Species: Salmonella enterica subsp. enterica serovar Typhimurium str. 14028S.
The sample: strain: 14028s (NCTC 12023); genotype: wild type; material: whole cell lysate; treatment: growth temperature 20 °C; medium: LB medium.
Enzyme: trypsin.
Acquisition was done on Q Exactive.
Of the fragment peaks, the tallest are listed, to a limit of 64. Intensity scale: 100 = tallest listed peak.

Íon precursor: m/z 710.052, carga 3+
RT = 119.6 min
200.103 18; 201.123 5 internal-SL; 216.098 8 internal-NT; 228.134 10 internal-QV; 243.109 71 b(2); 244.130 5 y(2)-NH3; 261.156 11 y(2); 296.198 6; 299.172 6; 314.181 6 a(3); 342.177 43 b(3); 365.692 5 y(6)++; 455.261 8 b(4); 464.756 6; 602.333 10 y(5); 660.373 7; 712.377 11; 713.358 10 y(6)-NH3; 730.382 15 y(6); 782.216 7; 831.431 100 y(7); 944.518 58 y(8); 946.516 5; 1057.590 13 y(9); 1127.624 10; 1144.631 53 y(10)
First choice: (+43.01)-AQVINTNSLSLLTQNNLNK (probable, 85%)
Modifications: carbamylation on the N-terminus
Molecular formula: C89H154N28O32
Monoisotopic mass: 2127.1284 Da
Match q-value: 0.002